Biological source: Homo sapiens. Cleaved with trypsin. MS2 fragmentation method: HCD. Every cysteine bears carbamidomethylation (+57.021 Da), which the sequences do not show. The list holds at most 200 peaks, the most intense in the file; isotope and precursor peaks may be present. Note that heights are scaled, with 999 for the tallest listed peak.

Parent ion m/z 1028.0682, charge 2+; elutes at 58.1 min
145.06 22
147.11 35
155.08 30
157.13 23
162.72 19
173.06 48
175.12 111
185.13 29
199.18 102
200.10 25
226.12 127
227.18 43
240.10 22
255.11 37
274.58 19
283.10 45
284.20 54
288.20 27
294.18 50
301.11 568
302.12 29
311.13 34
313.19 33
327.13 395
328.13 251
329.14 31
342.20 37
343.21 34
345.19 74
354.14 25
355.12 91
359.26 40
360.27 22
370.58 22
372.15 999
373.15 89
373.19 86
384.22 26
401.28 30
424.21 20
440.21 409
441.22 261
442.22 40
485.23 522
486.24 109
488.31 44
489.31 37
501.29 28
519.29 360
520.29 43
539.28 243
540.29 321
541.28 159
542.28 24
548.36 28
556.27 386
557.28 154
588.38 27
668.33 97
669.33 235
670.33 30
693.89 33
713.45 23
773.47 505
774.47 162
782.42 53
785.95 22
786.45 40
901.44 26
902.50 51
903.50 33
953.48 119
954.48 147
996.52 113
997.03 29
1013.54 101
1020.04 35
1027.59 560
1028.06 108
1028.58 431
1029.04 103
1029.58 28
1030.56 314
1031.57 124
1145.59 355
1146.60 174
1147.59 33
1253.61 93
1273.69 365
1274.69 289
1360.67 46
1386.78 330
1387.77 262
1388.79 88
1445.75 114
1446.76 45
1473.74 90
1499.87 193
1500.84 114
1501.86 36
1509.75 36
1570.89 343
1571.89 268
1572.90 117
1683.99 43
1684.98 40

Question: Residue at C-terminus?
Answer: Arginine, written R.

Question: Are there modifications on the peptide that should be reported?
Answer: Yes, the peptide carries carbamylation on the N-terminus.

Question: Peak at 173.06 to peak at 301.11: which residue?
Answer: The residue matching the gap of 128.05 is glutamine (Q), residue mass 128.06.

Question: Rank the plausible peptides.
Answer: (carb)-EQAIALLKDQEPGAFIIR
P(correct): 99%

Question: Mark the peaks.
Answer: 145.06 (a1) | 155.08 (PG internal) | 157.13 (AI-CO internal) | 173.06 (b1) | 175.12 (y1) | 185.13 (AI internal) | 199.18 (LL-CO internal) | 200.10 (QA internal) | 226.12 (PGA internal) | 227.18 (LL internal) | 283.10 (b2-H2O) | 288.20 (y2) | 301.11 (b2) | 302.12 (b2 13C) | 313.19 (QAI internal) | 354.14 (b3-H2O) | 355.12 (b3-NH3) | 372.15 (b3) | 373.15 (b3 13C) | 384.22 (QAIA internal) | 401.28 (y3) | 485.23 (b4) | 486.24 (b4 13C) | 548.36 (y4) | 556.27 (b5) | 557.28 (b5 13C) | 693.89 (y12++) | 773.47 (y7) | 774.47 (y7 13C) | 785.95 (y14++) | 786.45 (y14++ 13C) | 902.50 (y8) | 1013.54 (y9-NH3) | 1030.56 (y9) | 1031.57 (y9 13C) | 1145.59 (y10) | 1146.60 (y10 13C) | 1273.69 (y11) | 1274.69 (y11 13C) | 1386.78 (y12) | 1387.77 (y12 13C) | 1499.87 (y13) | 1570.89 (y14) | 1571.89 (y14 13C) | 1572.90 (y14 13C2) | 1683.99 (y15)

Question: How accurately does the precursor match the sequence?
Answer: The calculated m/z equals 1028.0653; accordingly, the error equals +2.8 ppm.

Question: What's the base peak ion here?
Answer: That peak, m/z 372.15, is b3: the first 3 residues (EQA), charge 1+.

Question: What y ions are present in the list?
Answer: y1, y2, y3, y4, y7, y8, y9, y10, y11, y12, y13, y14 and y15.

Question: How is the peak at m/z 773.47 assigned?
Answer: m/z: 773.47 | Ion: y7 | Description: the last 7 residues (PGAFIIR), charge 1+